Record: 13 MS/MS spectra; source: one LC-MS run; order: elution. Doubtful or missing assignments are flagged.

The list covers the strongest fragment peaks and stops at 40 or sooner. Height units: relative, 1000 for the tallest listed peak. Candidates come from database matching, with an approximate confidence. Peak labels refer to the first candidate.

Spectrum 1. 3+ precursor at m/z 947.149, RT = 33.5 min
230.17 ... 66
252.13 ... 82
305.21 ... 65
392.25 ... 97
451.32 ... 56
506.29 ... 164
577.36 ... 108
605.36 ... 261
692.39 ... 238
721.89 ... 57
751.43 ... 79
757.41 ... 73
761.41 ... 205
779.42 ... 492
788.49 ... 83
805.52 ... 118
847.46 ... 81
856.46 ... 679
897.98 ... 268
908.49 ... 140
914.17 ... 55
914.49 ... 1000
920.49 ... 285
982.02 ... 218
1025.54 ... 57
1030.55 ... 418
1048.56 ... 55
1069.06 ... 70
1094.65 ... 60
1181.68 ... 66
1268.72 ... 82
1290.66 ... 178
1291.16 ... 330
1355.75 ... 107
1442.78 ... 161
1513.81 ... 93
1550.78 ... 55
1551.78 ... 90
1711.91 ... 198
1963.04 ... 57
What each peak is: precursor-H3PO4 3+ at 914.49, y14 2+ at 856.46, b5 at 779.42, b8-H3PO4 at 1030.55, y15-H3PO4 2+ at 897.98, b3 at 605.36, b4 at 692.39, y17-H3PO4 2+ at 982.02, b5-H2O at 761.41, y14 at 1711.91, b2 at 506.29, y11 at 1442.78, y4 at 805.52, a3 at 577.36, y10 at 1355.75, b1 at 392.25, y12 at 1513.81, y4-NH3 at 788.49, y9 at 1268.72, y14-H2O 2+ at 847.46, a5 at 751.43, y12 2+ at 757.41, y19-H3PO4 2+ at 1069.06, y8 at 1181.68, intact tag at 305.21, y7 at 1094.65, y18-H3PO4 2+ at 1025.54, y11 2+ at 721.89, y17-H3PO4 at 1963.04, y1 at 451.32
Peptide: [+304.2071]-SNVSSPAT[+79.9663]PTASSSSSTTPTRK[+304.2071] (confidence 95%)
Chemical formula: C102[13C]14H198N29[15N]4O46P; Calculated mass: 2838.4257 Da; Bond coverage: 14 of 21

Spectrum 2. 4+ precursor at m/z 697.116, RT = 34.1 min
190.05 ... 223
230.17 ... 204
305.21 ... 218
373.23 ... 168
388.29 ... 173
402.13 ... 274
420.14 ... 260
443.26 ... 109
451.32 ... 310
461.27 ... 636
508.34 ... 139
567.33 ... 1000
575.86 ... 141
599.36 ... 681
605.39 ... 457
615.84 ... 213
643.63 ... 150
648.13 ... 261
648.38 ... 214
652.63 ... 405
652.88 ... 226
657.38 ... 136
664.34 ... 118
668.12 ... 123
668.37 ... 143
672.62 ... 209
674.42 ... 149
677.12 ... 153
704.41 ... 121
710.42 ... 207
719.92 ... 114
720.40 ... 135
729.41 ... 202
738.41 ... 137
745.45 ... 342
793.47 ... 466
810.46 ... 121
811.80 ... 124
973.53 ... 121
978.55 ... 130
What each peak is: y8 2+ at 567.33, b2-H3PO4 at 461.27, y5 at 793.47, y1 at 451.32, intact tag at 305.21, b6 2+ at 615.84, precursor-H3PO4 4+ at 672.62, y12-H3PO4 2+ at 729.41, internal-K[+304.2071]PGS at 674.42
Peptide: [+304.2071]-SS[+79.9663]PAAK[+304.2071]PGST[+79.9663]PSRPSSAK[+304.2071] (confidence 55%) / [+304.2071]-SS[+79.9663]PAAK[+304.2071]PGS[+79.9663]TPSRPSSAK[+304.2071] (confidence 20%) / [+304.2071]-S[+79.9663]SPAAK[+304.2071]PGST[+79.9663]PSRPSSAK[+304.2071] (confidence 5%)

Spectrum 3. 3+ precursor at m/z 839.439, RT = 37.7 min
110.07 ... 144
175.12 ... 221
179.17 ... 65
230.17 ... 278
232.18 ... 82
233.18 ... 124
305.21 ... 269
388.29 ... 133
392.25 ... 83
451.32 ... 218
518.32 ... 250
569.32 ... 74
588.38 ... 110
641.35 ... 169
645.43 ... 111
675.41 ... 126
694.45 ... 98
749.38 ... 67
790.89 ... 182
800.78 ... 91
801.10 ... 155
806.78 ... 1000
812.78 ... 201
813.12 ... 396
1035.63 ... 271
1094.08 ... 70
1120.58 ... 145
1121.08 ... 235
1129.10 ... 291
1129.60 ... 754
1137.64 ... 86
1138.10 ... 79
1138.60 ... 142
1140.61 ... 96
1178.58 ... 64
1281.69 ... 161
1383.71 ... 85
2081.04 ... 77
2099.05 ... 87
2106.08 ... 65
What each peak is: precursor-H3PO4 3+ at 806.78, y6 at 1035.63, intact tag at 305.21, y6 2+ at 518.32, y1 at 175.12, y8 2+ at 641.35, y8 at 1281.69, b4 at 1120.58, y3 at 694.45, b5-H3PO4 at 1137.64, b7-H3PO4 at 1383.71, b1 at 392.25, b5-H3PO4 2+ at 569.32, b8-H3PO4 2+ at 749.38
Peptide: [+304.2071]-SK[+304.2071]S[+79.9663]EDMDNVQSK[+304.2071]R (confidence 95%)
Chemical formula: C83[13C]21H178N23[15N]6O37PS; Calculated mass: 2515.2923 Da; Bond coverage: 6 of 12

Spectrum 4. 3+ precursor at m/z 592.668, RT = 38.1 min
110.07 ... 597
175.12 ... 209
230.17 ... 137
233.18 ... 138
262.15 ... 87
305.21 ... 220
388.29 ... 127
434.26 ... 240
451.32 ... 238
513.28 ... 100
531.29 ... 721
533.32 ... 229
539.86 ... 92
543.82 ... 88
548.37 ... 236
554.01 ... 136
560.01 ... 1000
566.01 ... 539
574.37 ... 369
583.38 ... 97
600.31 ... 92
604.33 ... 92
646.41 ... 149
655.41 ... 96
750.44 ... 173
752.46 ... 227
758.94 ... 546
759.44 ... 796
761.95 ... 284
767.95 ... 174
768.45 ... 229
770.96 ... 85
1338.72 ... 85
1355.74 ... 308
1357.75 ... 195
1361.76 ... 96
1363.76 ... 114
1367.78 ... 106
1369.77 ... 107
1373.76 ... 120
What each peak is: precursor-H3PO4 3+ at 560.01, y5 at 531.29, b5-H3PO4 2+ at 574.37, b1 at 434.26, b2 at 533.32, b9-H3PO4 2+ at 752.46, intact tag at 305.21, y1 at 175.12, b3 at 646.41, y5-H2O at 513.28, b4 2+ at 539.86, y6-H3PO4 at 600.31, y2 at 262.15
Peptide: [+304.2071]-EVIK[+304.2071]S[+79.9663]PTASR (confidence 99%)
Chemical formula: C62[13C]14H133N16[15N]4O25P; Calculated mass: 1774.9839 Da; Bond coverage: 7 of 9

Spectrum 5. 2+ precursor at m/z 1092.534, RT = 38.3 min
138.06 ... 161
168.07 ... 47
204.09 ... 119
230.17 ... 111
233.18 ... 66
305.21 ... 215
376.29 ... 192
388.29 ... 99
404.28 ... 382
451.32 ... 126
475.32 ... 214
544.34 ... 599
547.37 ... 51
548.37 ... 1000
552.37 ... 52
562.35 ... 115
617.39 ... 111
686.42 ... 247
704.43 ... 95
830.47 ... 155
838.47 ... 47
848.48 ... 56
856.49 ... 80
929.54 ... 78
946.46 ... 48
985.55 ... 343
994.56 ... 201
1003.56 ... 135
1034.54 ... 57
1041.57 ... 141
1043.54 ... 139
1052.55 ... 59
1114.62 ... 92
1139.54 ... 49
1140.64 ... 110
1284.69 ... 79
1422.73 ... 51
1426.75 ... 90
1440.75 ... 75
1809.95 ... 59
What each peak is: y2 at 548.37, b3-H2O at 544.34, b1 at 404.28, intact tag at 305.21, b2 at 475.32, a1 at 376.29, b8-H3PO4 at 1041.57, precursor-H3PO4 2+ at 1043.54, y1 at 451.32, b3 at 562.35, y3-H3PO4 at 617.39, b9-H3PO4 at 1140.64, y4-H3PO4 at 704.43, b6-H3PO4 at 856.49, b11-H3PO4 at 1284.69, y6-H3PO4 at 848.48, b8 at 1139.54, y6 at 946.46
Peptide: [+304.2071]-VASPS[+79.9663]QGQVGSSS[+79.9663]PK[+304.2071] (confidence 50%) / [+304.2071]-VAS[+79.9663]PSQGQVGSSS[+79.9663]PK[+304.2071] (confidence 45%)

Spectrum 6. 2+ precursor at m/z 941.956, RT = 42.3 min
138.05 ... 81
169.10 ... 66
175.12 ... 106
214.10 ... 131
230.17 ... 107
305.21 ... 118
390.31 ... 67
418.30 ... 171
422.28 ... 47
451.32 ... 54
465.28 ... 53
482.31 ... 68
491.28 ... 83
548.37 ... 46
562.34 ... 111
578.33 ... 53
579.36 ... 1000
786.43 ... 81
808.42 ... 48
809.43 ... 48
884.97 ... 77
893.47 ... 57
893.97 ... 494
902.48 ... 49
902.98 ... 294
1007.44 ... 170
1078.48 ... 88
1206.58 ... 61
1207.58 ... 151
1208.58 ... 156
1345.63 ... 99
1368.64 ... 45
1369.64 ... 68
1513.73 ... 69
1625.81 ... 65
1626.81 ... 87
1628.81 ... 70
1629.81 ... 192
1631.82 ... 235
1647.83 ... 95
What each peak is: y5 at 579.36, b1 at 418.30, intact tag at 305.21, y5-NH3 at 562.34, y1 at 175.12, y4 at 482.31, a1 at 390.31, b8-H3PO4 at 1206.58, y4-NH3 at 465.28, b2 at 578.33, b4 isotope at 809.43, b4 at 808.42
Peptide: [+304.2071]-IC[+57.0215]TEQSNS[+79.9663]PPPIR (confidence 80%) / [+304.2071]-IC[+57.0215]TEQS[+79.9663]NSPPPIR (confidence 20%)

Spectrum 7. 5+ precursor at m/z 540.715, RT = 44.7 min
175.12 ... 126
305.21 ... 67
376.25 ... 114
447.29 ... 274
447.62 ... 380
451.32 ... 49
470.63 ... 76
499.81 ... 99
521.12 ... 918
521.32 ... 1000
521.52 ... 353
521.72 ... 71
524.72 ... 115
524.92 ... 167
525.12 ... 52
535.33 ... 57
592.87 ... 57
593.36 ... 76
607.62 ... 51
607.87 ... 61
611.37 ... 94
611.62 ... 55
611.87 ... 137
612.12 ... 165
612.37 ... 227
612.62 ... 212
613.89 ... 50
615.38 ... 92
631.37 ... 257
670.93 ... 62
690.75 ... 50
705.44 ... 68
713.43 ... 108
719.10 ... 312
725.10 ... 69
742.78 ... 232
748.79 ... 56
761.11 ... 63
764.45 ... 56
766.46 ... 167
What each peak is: precursor-H3PO4 5+ isotope at 521.32, precursor-H3PO4 5+ at 521.12, y9 3+ at 447.62, precursor-H3PO4 5+ 2nd isotope at 521.52, b2 at 447.29, b10-H3PO4 2+ at 631.37, y1 at 175.12, b1 at 376.25, b7 2+ at 499.81, b4 at 615.38, precursor-H3PO4 5+ 3rd isotope at 521.72, y10-H3PO4 2+ at 705.44, intact tag at 305.21, y9 2+ at 670.93, y8-NH3 2+ at 613.89
Peptide: [+304.2071]-AAPAQVRPPS[+79.9663]PGNIRPVK[+304.2071]R (confidence 90%)
Chemical formula: C104[13C]14H202N33[15N]4O32P; Calculated mass: 2698.5405 Da; Bond coverage: 6 of 18

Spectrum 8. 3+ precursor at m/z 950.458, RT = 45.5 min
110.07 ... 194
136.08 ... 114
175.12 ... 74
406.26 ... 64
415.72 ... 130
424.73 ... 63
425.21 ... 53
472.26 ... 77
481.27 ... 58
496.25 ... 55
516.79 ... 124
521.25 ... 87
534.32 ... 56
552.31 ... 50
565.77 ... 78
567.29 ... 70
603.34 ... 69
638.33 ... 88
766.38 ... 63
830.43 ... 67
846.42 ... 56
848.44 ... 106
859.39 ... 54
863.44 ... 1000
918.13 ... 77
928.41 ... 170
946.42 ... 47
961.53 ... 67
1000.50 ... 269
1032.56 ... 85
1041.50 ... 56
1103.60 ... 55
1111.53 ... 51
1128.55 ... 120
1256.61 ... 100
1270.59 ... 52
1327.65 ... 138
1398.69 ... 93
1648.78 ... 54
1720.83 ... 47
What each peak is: y8 at 863.44, y9 at 1000.50, imm(H) at 110.07, b6-H2O at 928.41, y12 at 1327.65, y10 at 1128.55, imm(Y) at 136.08, b6-H3PO4 at 848.44, y11 at 1256.61, y13 at 1398.69, y6 at 638.33, b8-H3PO4 at 1032.56, y1 at 175.12, y5 at 567.29, b3-H3PO4 at 603.34, b7-H3PO4 at 961.53, b1 at 406.26, y7 at 766.38, b7-H2O at 1041.50, b2 at 534.32, y8-NH3 at 846.42, b9-H3PO4 at 1103.60, y4 at 496.25, y15 at 1648.78, b5 at 859.39, y3 at 425.21, b10-H2O at 1270.59, y10-NH3 at 1111.53, b6 at 946.42
Peptide: [+304.2071]-TQS[+79.9663]SASLAASYAAQQHPQAAASYR (confidence 80%) / [+304.2071]-TQSS[+79.9663]ASLAASYAAQQHPQAAASYR (confidence 15%)

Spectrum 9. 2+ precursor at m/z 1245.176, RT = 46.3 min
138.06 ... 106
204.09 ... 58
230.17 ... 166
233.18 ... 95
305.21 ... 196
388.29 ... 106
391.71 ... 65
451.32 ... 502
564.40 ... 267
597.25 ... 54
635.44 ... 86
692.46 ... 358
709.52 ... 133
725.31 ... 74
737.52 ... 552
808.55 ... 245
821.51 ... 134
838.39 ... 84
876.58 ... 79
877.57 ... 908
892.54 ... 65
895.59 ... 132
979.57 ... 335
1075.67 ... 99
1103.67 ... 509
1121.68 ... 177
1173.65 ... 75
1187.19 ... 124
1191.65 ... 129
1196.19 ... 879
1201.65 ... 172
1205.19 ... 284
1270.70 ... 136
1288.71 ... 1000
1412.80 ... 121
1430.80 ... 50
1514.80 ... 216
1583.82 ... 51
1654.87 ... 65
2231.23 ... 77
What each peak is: y10 at 1288.71, b3-H3PO4 at 877.57, precursor-H3PO4 2+ at 1196.19, b1 at 737.52, b5-H3PO4 at 1103.67, y1 at 451.32, y4 at 692.46, y7 at 979.57, y2 at 564.40, b2 at 808.55, y12 at 1514.80, intact tag at 305.21, b5 at 1201.65, y10-H2O at 1270.70, y5 at 821.51, a1 at 709.52, y9 at 1191.65, b8-H3PO4 at 1412.80, y3 at 635.44, y9-H2O at 1173.65, y6 at 892.54, y14-H3PO4 at 1654.87, internal-PPDSAE at 597.25, y13-H3PO4 at 1583.82
Peptide: [+304.2071]-K[+304.2071]AS[+79.9663]PEPPDSAEGALK[+304.2071] (confidence 99%)
Chemical formula: C88[13C]21H181N20[15N]6O36P; Calculated mass: 2488.3396 Da; Bond coverage: 12 of 14

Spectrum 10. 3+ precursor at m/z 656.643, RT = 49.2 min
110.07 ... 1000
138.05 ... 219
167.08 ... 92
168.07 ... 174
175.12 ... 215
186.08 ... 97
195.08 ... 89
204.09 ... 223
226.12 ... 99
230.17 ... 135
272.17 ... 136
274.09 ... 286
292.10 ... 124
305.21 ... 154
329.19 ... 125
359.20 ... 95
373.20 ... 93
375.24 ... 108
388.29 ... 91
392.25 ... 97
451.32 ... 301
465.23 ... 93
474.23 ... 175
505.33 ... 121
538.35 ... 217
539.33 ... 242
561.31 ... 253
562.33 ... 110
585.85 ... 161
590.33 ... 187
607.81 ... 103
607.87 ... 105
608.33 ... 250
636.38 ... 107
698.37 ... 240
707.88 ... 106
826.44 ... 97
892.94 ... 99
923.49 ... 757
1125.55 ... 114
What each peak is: imm(H) at 110.07, y7 at 923.49, y4 at 561.31, b3-H3PO4 at 608.33, y5 at 698.37, y1 at 175.12, b6-H3PO4 2+ at 474.23, intact tag at 305.21, y9 at 1125.55, y3 at 375.24, internal-PQ at 226.12, y6 at 826.44, b1 at 392.25, b4-H3PO4 2+ at 373.20
Peptide: [+304.2071]-SS[+79.9663]FHSDPQHWLSR (confidence 95%)
Chemical formula: C78[13C]7H124N23[15N]2O27P; Calculated mass: 1966.9012 Da; Bond coverage: 8 of 12

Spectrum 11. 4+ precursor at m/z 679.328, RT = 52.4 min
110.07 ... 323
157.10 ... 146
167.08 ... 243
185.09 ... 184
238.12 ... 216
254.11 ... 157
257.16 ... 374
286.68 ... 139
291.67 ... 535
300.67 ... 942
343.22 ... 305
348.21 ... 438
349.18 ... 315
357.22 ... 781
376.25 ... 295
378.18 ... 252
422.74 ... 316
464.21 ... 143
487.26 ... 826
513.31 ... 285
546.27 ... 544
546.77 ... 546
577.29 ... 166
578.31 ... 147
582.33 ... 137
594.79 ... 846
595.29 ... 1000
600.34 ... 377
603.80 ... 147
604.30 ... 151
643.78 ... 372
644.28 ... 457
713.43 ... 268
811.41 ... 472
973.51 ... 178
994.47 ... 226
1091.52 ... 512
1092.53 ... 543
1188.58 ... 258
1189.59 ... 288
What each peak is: y12-H3PO4 2+ isotope at 595.29, b3 2+ at 300.67, y12-H3PO4 2+ at 594.79, b6 2+ at 487.26, b4 2+ at 357.22, y11-H3PO4 2+ isotope at 546.77, y11-H3PO4 2+ at 546.27, y11-H3PO4 isotope at 1092.53, b3-H2O 2+ at 291.67, y11-H3PO4 at 1091.52, y7 at 811.41, y12 2+ isotope at 644.28, b4-H2O 2+ at 348.21, b3 at 600.34, b2 2+ at 257.16, y12 2+ at 643.78, imm(H) at 110.07, b5 2+ at 422.74, y3 at 349.18, b1 at 376.25, b2 at 513.31, b4 at 713.43, y12-H3PO4 at 1188.58, internal-SP-H2O at 167.08, y10-H3PO4 at 994.47, internal-SP at 185.09, b6 at 973.51, y5 at 577.29, b8-H2O 2+ at 578.31, internal-SP-CO at 157.10, y4 at 464.21, b3-H2O at 582.33
Peptide: [+304.2071]-AHSLMELSPSAPPGGS[+79.9663]PHLDSSR (confidence 99%)
Chemical formula: C106[13C]7H182N31[15N]2O40PS; Calculated mass: 2713.2856 Da; Bond coverage: 11 of 22

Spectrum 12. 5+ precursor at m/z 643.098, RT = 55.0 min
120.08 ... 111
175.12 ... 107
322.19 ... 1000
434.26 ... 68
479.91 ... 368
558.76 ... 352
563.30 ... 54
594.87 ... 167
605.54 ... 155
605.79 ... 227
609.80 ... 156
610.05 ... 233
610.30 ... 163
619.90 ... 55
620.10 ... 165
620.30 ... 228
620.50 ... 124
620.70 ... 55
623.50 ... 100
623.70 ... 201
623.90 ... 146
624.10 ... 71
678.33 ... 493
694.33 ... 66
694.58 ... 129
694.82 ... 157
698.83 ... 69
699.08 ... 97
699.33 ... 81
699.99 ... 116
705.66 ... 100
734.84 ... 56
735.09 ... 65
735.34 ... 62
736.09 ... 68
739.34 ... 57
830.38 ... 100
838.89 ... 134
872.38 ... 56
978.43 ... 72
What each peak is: y2 at 322.19, b3 at 678.33, y10 3+ at 479.91, y8-H2O 2+ at 558.76, precursor-H3PO4 5+ isotope at 623.70, precursor-H3PO4 5+ 2nd isotope at 623.90, b11-H3PO4 2+ at 838.89, imm(F) at 120.08, y1 at 175.12, precursor-H3PO4 5+ at 623.50, y7 at 978.43, precursor-H3PO4 5+ 3rd isotope at 624.10, b1 at 434.26, b2 at 563.30
Peptide: [+304.2071]-EEDFRRPS[+79.9663]EEDFRRPWEEDFR (confidence 90%)
Chemical formula: C131[13C]7H201N38[15N]2O47P; Calculated mass: 3210.4481 Da; Bond coverage: 7 of 20

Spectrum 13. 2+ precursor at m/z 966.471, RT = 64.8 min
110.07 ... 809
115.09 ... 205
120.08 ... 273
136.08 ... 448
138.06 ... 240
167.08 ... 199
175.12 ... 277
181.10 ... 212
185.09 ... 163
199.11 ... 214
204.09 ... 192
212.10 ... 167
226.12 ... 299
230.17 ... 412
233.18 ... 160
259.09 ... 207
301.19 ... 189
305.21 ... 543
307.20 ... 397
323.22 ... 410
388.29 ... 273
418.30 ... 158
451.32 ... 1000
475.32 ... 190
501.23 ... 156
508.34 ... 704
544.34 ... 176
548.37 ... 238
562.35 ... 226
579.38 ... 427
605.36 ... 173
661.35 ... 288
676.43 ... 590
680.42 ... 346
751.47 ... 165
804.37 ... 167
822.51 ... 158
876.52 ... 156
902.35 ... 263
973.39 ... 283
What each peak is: y1 at 451.32, intact tag at 305.21, b3 at 562.35, b2 at 475.32, b3-H2O at 544.34, b1 at 418.30
Peptide: [+304.2071]-IGST[+79.9663]ENIS[+79.9663]NTK[+304.2071] (confidence 25%) / [+304.2071]-IGST[+79.9663]ENISNT[+79.9663]K[+304.2071] (confidence 25%) / [+304.2071]-IGS[+79.9663]TENIS[+79.9663]NTK[+304.2071] (confidence 15%) / [+304.2071]-IGS[+79.9663]TENISNT[+79.9663]K[+304.2071] (confidence 10%)

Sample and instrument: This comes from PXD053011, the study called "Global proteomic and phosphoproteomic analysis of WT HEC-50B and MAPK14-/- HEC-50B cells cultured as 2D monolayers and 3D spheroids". Sample species: Homo sapiens. The sample: strain: HEC-50B; material: cells; time: 12 days culture; extract: phosphopeptides (Fe-NTA enrichment); mixed conditions: wild type and MAPK14 knockout, 2D monolayer and 3D spheroid; fraction: 4. The peptides come from proteins digested with trypsin. Run on Orbitrap Exploris 480, fragmented with HCD.